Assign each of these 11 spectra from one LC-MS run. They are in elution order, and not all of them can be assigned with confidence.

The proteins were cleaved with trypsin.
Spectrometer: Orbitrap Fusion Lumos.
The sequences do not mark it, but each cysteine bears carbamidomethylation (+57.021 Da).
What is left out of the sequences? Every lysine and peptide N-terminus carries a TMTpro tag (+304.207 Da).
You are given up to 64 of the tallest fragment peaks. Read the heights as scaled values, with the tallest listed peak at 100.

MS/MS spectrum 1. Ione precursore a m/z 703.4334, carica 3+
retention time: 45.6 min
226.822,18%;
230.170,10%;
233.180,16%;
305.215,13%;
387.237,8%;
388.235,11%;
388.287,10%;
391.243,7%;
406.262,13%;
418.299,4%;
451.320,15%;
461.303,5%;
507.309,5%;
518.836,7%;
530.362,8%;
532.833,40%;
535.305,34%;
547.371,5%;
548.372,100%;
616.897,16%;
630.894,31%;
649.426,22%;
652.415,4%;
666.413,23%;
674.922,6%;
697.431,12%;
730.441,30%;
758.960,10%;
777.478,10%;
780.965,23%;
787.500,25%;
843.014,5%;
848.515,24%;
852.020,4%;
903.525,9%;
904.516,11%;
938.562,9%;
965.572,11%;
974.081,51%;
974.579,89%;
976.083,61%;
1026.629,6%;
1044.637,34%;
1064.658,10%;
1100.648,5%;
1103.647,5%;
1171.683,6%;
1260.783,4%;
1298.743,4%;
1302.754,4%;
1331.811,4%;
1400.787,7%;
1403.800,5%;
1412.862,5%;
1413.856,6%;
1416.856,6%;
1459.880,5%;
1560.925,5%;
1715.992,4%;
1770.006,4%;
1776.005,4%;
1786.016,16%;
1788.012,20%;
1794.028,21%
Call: TEPKPVAQTPK (99%)
Fragment assignments: 305.215 [intact tag]; 406.262 [b1]; 451.320 [y1]; 507.309 [a2]; 530.362 [y2-H2O]; 532.833 [b4++]; 535.305 [b2]; 548.372 [y2]; 630.894 [b6++]; 649.426 [y3]; 666.413 [b7++]; 697.431 [precursor-H2O+++]; 730.441 [b8++]; 777.478 [y4]; 780.965 [b9++]; 787.500 [y9++]; 843.014 [y10-H2O++]; 848.515 [y5]; 852.020 [y10++]; 1026.629 [y7-H2O]; 1044.637 [y7]; 1064.658 [b4]; 1260.783 [b6]; 1331.811 [b7]; 1459.880 [b8]; 1560.925 [b9]

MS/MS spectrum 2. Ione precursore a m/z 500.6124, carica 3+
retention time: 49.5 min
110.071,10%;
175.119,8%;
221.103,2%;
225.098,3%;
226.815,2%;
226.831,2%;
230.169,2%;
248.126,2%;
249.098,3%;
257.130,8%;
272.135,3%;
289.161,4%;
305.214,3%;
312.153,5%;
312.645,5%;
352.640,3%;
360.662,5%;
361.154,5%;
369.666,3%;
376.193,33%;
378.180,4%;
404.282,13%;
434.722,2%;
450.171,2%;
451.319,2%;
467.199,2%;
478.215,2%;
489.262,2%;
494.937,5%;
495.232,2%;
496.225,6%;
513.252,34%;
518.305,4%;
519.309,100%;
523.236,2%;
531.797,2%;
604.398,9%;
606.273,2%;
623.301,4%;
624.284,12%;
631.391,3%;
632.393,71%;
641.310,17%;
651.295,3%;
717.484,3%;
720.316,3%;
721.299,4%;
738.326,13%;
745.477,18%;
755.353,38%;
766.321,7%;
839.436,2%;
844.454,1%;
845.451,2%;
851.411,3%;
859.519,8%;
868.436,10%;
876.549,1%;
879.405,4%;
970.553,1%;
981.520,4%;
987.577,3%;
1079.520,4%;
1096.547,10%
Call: VDLLNQHSNR (99%)
Fragment assignments: 110.071 [H immonium]; 175.119 [y1]; 225.098 [int HS]; 248.126 [y4-H2O++]; 257.130 [y4++]; 272.135 [y2-NH3]; 289.161 [y2]; 305.214 [intact tag]; 312.153 [y5-H2O++]; 312.645 [y5-NH3++]; 369.666 [y6-NH3++]; 376.193 [y3]; 378.180 [y6++]; 404.282 [b1]; 434.722 [y7++]; 467.199 [int NQHS]; 494.937 [precursor-NH3+++]; 496.225 [y4-NH3]; 513.252 [y4]; 519.309 [b2]; 604.398 [a3]; 623.301 [y5-H2O]; 624.284 [y5-NH3]; 632.393 [b3]; 641.310 [y5]; 717.484 [a4]; 738.326 [y6-NH3]; 745.477 [b4]; 755.353 [y6]; 851.411 [y7-NH3]; 859.519 [b5]; 868.436 [y7]; 970.553 [b6-NH3]; 981.520 [y8]; 987.577 [b6]; 1079.520 [y9-NH3]; 1096.547 [y9]

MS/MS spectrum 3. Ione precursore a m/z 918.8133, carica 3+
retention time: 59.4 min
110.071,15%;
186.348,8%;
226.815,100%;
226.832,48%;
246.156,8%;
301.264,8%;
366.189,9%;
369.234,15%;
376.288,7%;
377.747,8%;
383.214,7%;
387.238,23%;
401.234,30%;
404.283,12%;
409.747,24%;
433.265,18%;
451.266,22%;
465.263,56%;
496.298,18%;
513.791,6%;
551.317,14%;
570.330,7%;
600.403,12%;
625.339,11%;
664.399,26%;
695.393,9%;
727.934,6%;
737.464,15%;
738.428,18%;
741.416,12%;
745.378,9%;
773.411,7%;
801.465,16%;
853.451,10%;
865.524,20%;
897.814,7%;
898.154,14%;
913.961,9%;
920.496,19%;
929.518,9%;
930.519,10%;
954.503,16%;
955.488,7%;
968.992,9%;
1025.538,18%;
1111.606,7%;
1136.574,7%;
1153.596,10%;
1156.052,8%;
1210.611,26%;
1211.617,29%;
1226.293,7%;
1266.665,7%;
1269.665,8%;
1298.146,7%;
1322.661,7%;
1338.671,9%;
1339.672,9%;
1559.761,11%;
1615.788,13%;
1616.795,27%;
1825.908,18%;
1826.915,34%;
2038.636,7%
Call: VM[Oxidation]IHQPLGGYQGQATDIEIHAR (99%)
Fragment assignments: 110.071 [H immonium]; 246.156 [y2]; 366.189 [y3-NH3]; 376.288 [a1]; 383.214 [y3]; 401.234 [b4++]; 404.283 [b1]; 465.263 [b5++]; 496.298 [y4]; 513.791 [b6++]; 551.317 [b2]; 570.330 [b7++]; 600.403 [b3-CH4SO]; 625.339 [y5]; 664.399 [b3]; 737.464 [b4-CH4SO]; 738.428 [y6]; 801.465 [b4]; 853.451 [y7]; 865.524 [b5-CH4SO]; 929.518 [b5]; 930.519 [b5 isotope]; 954.503 [y8]; 1025.538 [y9]; 1136.574 [y10-NH3]; 1153.596 [y10]; 1210.611 [y11]; 1211.617 [y11 isotope]; 1338.671 [y12]; 1339.672 [y12 isotope]; 1615.788 [y15]; 1825.908 [y17]; 1826.915 [y17 isotope]

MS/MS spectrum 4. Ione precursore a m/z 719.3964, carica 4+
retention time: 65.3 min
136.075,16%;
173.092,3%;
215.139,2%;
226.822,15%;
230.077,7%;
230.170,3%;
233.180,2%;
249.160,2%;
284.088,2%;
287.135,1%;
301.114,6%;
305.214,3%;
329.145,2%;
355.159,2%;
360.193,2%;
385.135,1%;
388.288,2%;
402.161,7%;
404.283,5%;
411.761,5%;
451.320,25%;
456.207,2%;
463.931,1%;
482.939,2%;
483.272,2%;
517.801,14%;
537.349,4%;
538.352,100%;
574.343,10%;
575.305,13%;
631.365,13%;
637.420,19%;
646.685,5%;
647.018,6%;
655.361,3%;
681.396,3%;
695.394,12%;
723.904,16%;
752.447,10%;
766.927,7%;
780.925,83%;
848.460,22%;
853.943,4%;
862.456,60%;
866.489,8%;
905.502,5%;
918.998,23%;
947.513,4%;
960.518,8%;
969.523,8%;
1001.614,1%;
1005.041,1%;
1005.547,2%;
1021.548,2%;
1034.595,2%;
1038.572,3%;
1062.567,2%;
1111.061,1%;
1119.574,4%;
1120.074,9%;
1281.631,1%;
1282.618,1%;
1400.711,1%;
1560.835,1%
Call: VVYRPDINQGNYLTANDVSK (99%)
Fragment assignments: 136.075 [Y immonium]; 173.092 [int TA]; 215.139 [int LT]; 230.077 [int ND]; 287.135 [int TAN]; 301.114 [int AND]; 305.214 [intact tag]; 329.145 [int NDV]; 402.161 [int TAND]; 404.283 [b1]; 411.761 [b4++]; 451.320 [y1]; 517.801 [b6++]; 538.352 [y2]; 574.343 [b7++]; 631.365 [b8++]; 637.420 [y3]; 695.394 [b9++]; 723.904 [b10++]; 752.447 [y4]; 780.925 [b11++]; 853.943 [b12-NH3++]; 862.456 [b12++]; 866.489 [y5]; 918.998 [b13++]; 960.518 [b14-H2O++]; 969.523 [b14++]; 1005.041 [b15++]; 1005.547 [b15++ isotope]; 1021.548 [y7-NH3]; 1034.595 [b6]; 1038.572 [y7]; 1111.061 [b17-NH3++]; 1119.574 [b17++]; 1120.074 [b17++ isotope]; 1560.835 [b11]

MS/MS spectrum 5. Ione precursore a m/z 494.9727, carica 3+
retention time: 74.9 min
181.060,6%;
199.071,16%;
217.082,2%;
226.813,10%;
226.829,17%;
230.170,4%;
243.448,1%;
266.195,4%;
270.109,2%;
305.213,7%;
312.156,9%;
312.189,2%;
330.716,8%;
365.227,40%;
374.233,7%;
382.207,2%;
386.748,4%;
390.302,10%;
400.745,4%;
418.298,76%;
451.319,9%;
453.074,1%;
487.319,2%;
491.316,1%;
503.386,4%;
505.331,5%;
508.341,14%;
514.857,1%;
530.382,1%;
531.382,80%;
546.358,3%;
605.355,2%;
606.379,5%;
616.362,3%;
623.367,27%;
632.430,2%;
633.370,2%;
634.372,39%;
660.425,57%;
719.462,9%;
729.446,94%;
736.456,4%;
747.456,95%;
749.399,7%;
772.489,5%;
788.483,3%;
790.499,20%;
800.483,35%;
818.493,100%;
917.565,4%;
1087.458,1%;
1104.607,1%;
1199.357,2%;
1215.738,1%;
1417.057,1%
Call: IISELGDK (55%) or IIESLGDK (30%)
Fragment assignments under the best match: 199.071 [int SE-H2O]; 217.082 [int SE]; 305.213 [intact tag]; 312.189 [y3++]; 390.302 [a1]; 418.298 [b1]; 451.319 [y1]; 503.386 [a2]; 531.382 [b2]; 605.355 [y3-H2O]; 623.367 [y3]; 719.462 [a4]; 729.446 [b4-H2O]; 736.456 [y4]; 747.456 [b4]; 917.565 [b6]

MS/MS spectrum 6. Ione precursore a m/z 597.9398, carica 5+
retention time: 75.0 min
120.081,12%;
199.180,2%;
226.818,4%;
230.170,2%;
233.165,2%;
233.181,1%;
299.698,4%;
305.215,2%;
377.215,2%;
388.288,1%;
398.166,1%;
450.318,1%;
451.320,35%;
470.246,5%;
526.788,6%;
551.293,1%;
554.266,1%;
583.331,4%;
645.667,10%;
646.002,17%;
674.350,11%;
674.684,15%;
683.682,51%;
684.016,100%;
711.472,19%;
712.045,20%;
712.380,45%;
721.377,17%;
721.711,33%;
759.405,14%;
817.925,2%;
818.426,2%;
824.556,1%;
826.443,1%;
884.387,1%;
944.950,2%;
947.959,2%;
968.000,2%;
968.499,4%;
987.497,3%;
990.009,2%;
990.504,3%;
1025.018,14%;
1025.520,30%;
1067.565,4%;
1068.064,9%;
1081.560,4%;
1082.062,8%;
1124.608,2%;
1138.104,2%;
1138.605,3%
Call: RYEGEIIQSDRPGENILLFK (99%)
Fragment assignments: 120.081 [F immonium]; 299.698 [y2++]; 305.215 [intact tag]; 377.215 [b3++]; 398.166 [int PGEN]; 451.320 [y1]; 470.246 [b5++]; 526.788 [b6++]; 551.293 [b11+++]; 583.331 [b7++]; 645.667 [b14+++]; 646.002 [b14+++ isotope]; 683.682 [b15+++]; 684.016 [b15+++ isotope]; 711.472 [y3]; 721.377 [b16+++]; 721.711 [b16+++ isotope]; 817.925 [b11-NH3++]; 818.426 [b11-NH3++ isotope]; 824.556 [y4]; 826.443 [b11++]; 968.000 [b14++]; 968.499 [b14++ isotope]; 1025.018 [b15++]; 1025.520 [b15++ isotope]; 1081.560 [b16++]; 1082.062 [b16++ isotope]; 1138.104 [b17++]; 1138.605 [b17++ isotope]

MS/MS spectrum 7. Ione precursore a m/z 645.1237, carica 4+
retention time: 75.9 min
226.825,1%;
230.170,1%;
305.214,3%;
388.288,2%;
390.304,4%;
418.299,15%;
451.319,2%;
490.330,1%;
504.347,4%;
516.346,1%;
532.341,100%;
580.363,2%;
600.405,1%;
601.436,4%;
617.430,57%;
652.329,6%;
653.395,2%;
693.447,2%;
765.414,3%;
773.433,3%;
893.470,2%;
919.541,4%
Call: MSELQYGKIPELEK (90%)
Fragment assignments: 305.214 [intact tag]; 451.319 [y1]; 580.363 [y2]; 652.329 [b3]; 693.447 [y3]; 765.414 [b4]; 773.433 [b8++]; 893.470 [b5]; 919.541 [y5]

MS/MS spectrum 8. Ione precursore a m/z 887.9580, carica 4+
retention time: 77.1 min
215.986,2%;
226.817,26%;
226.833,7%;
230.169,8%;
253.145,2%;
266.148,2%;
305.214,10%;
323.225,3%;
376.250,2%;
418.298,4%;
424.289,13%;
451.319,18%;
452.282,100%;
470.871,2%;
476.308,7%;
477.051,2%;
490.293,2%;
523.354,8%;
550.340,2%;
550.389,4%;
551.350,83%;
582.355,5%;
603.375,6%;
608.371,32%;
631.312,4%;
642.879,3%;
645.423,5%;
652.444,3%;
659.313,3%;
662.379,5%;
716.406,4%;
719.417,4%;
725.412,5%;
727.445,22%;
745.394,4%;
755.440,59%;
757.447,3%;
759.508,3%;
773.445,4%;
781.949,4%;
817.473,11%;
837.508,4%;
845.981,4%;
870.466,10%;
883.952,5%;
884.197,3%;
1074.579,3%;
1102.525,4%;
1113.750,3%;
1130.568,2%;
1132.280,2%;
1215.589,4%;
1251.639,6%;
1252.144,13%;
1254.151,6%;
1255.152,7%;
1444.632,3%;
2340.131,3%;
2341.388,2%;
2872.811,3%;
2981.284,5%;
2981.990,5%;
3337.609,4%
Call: ANLPGYLGNCHSSGTVILDQLGEEHMK (90%)
Fragment assignments: 305.214 [intact tag]; 376.250 [b1]; 451.319 [y1]; 490.293 [b2]; 582.355 [y2]; 603.375 [b3]; 719.417 [y3]; 757.447 [b5]

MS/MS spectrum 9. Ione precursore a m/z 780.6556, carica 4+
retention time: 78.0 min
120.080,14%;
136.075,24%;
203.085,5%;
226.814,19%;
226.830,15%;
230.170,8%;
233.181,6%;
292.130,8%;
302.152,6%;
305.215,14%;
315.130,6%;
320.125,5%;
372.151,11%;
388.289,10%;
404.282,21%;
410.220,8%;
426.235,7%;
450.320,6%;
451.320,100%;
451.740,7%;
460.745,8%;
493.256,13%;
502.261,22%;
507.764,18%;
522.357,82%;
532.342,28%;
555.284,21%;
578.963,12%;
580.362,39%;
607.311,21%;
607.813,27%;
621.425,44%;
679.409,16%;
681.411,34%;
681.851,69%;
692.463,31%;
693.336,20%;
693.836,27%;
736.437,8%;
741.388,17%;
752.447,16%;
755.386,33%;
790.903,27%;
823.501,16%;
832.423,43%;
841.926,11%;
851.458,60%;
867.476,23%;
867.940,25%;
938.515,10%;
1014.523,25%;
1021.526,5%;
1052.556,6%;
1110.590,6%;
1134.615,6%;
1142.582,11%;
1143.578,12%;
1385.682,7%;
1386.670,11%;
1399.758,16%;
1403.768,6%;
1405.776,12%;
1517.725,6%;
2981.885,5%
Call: VHYDTTLNGGFATAMALNADATEK (99%)
Fragment assignments: 120.080 [F immonium]; 136.075 [Y immonium]; 203.085 [int AM]; 305.215 [intact tag]; 372.151 [int NADA]; 404.282 [b1]; 410.220 [b4++]; 451.320 [y1]; 451.740 [b5-H2O++]; 460.745 [b5++]; 502.261 [b6-H2O++]; 580.362 [y2]; 681.411 [y3]; 681.851 [b10++]; 752.447 [y4]; 755.386 [b11++]; 790.903 [b12++]; 832.423 [b13-H2O++]; 867.476 [y5]; 867.940 [b14-H2O++]; 938.515 [y6]; 1021.526 [b6]; 1052.556 [y7]; 1134.615 [b7]; 1142.582 [y20-NH3++]

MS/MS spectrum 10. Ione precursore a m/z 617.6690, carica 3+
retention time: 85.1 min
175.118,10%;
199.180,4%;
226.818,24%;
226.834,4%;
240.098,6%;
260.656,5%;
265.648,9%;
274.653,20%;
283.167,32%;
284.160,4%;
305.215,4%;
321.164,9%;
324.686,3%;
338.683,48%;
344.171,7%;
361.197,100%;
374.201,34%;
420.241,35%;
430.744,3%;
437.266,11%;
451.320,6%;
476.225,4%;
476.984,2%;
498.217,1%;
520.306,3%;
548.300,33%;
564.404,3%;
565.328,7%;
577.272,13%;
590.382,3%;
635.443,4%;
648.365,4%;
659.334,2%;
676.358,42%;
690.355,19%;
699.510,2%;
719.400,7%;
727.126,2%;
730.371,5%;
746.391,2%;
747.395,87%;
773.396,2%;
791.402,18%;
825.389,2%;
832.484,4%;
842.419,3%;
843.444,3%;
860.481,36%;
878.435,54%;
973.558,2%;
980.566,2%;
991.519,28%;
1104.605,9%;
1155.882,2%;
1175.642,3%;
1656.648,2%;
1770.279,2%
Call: DQQALISTLTDWR (99%)
Fragment assignments: 175.118 [y1]; 305.215 [intact tag]; 344.171 [y2-NH3]; 361.197 [y2]; 420.241 [b1]; 476.225 [y3]; 520.306 [a2]; 548.300 [b2]; 577.272 [y4]; 648.365 [a3]; 659.334 [b3-NH3]; 676.358 [b3]; 690.355 [y5]; 719.400 [a4]; 730.371 [b4-NH3]; 747.395 [b4]; 773.396 [y6-H2O]; 791.402 [y6]; 832.484 [a5]; 843.444 [b5-NH3]; 860.481 [b5]; 878.435 [y7]; 973.558 [b6]; 991.519 [y8]; 1104.605 [y9]; 1175.642 [y10]

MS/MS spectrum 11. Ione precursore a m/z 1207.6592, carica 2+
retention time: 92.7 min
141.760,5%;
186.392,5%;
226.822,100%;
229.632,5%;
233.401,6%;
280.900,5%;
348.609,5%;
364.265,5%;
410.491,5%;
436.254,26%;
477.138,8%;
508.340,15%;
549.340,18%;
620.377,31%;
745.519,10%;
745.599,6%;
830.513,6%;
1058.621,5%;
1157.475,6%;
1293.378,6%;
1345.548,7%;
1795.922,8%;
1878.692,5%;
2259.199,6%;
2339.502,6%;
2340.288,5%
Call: MIAPILDEIADEYQGK (90%)
Fragment assignments: 436.254 [b1]; 508.340 [y2]; 549.340 [b2]; 620.377 [b3]; 830.513 [b5]; 1058.621 [b7]